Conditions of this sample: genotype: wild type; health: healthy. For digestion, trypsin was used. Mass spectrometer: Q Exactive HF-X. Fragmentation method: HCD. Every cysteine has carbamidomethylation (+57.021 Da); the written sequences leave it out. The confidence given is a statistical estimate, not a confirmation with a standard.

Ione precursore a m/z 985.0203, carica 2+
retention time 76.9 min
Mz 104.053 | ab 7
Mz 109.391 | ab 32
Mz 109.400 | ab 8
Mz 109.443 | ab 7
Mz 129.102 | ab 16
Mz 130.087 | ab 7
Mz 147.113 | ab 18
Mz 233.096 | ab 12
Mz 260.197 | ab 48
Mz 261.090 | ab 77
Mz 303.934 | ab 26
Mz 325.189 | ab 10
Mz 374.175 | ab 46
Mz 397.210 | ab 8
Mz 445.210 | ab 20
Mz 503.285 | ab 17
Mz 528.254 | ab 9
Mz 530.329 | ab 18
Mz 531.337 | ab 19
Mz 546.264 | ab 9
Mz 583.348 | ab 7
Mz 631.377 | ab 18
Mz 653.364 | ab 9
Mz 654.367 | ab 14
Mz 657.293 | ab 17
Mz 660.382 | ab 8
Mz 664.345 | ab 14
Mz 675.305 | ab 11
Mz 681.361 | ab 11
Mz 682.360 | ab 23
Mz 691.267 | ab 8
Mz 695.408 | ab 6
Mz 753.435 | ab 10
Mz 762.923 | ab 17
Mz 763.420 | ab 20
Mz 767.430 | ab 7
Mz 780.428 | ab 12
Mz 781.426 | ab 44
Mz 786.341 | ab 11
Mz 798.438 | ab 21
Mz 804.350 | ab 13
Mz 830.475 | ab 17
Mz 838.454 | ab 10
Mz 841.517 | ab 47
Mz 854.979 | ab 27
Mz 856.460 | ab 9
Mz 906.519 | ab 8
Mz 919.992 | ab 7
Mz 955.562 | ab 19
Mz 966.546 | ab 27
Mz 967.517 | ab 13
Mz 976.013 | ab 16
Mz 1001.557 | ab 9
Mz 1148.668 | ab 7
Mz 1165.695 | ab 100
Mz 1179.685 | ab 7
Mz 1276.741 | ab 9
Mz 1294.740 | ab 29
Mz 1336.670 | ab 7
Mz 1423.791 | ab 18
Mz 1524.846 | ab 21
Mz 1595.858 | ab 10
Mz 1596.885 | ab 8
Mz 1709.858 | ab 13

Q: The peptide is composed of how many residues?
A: The peptide has 17 residues.

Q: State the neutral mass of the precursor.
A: From (m/z − 1.00728) × 2 we get 1968.026 Da.

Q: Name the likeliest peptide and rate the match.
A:
- MEIATEEPLNPIKQDIK	near certain

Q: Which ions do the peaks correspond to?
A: imm. M (104.05), y1-18 (129.10), y1-17 (130.09), y1 (147.11), a2 (233.10), y2 (260.20), b2 (261.09), int(PLN) (325.19), b3 (374.18), b4 (445.21), y4 (503.29), b5-18 (528.25), b5 (546.26), y10(2+) (583.35), y5 (631.38), b6-18 (657.29), b6 (675.31), int(PIKQDI) (695.41), y13(2+) (762.92), y13(2+) 13C (763.42), b7-18 (786.34), y14(2+) (798.44), b7 (804.35), y7 (841.52), y15(2+) (854.98), y8 (955.56), p-18(2+) (976.01), y10-17 (1148.67), y10 (1165.70), y11-18 (1276.74), y11 (1294.74), y12 (1423.79), y13 (1524.85), y14 (1595.86), b15 (1709.86)

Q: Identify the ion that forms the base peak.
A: m/z 1165.695 corresponds to y10, i.e. the last 10 residues (PLNPIKQDIK), charge 1+.